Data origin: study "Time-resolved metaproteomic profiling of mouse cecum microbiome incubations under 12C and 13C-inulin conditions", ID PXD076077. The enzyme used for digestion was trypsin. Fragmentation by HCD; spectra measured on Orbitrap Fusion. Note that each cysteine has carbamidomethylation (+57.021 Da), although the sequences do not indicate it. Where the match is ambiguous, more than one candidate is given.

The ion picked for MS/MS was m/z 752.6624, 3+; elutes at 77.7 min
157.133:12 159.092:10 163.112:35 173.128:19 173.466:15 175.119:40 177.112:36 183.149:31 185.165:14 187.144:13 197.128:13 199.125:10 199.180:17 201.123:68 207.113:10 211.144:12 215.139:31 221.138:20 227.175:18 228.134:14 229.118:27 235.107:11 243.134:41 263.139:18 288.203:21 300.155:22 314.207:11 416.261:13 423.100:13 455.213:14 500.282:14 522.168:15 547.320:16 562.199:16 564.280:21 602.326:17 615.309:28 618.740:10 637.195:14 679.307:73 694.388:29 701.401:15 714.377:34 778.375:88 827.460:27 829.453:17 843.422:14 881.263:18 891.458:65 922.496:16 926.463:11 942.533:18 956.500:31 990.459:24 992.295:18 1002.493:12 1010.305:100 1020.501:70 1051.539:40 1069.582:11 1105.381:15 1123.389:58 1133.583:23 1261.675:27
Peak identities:
175.12	y1
288.20	y2
564.28	y4
679.31	y5
778.38	y6
891.46	y7
1020.50	y8
1133.58	y9
423.10	b3
522.17	b4
637.20	b5
881.26	b7
1010.31	b8
1123.39	b9
500.28	y4-CH4SO
615.31	y5-CH4SO
714.38	y6-CH4SO
827.46	y7-CH4SO
956.50	y8-CH4SO
1002.49	y8-H2O
1069.58	y9-CH4SO
992.30	b8-H2O
1105.38	b9-H2O
199.18	internal LL-CO
215.14	internal EL-CO
227.18	internal LL
243.13	internal EL
Plausible peptides: {"CDM[+15.9949]VDDEELLELVDM[+15.9949]EIR": "confident, 99%"}
Chemical formula: C91H150N22O38S3
Mass error: +0.5 ppm
Intensity explained: 56%
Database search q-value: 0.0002
Stretches of unproven order: C1-M3, D6-E7, M15-E16